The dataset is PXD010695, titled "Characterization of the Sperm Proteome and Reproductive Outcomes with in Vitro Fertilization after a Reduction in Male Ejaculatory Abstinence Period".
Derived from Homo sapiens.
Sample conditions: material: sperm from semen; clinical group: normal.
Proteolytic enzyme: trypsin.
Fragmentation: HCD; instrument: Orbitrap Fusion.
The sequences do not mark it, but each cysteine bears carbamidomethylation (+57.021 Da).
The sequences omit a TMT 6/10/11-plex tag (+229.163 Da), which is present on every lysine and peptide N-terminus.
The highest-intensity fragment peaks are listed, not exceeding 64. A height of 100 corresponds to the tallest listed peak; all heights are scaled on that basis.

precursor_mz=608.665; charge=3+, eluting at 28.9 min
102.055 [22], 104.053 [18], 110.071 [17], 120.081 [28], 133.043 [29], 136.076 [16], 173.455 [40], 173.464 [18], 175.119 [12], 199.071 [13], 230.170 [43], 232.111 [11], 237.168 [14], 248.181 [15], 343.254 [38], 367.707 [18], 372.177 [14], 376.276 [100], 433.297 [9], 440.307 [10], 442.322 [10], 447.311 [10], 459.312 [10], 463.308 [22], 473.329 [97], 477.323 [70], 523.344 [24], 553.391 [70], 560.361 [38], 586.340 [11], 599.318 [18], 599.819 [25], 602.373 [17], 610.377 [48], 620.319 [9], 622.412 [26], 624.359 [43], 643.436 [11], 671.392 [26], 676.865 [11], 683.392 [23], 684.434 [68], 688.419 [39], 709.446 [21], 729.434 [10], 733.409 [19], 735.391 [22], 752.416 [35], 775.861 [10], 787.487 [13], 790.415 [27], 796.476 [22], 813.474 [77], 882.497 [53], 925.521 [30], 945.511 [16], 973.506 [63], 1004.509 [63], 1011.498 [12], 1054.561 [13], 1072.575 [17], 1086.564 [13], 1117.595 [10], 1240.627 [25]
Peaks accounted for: y(1) +K = 376.276, y(2) +T = 477.323, y(3) +M[Oxidation] = 624.359, y(4) +Q = 752.416, b(1) +L = 343.254, b(2) +P = 440.307, b(3) +L = 553.391, b(4) +M = 684.434, b(5) +E = 813.474, b(6) +C = 973.506, b(7) +V = 1072.575, y(2)-18 = 459.312, y(3)-64 = 560.361, y(4)-64 = 688.419, y(4)-17 = 735.391, y(4)-18^2+ = 367.707, y(5)-64 = 787.487, b(7)-18 = 1054.561, a(6) = 945.511, imm E = 102.055, imm M = 104.053, imm C(cam) = 133.043, tag ion = 230.170
Interpretation: LPLMECVQM[Oxidation]TK
Posterior probability: 99%
Could also be: none
Molecular formula: C73[13C]8H140N16[15N]2O22S3
Theoretical neutral mass: 1822.9761 Da
Cleavages seen: 10 of 10
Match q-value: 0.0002
Protein's organism: Homo sapiens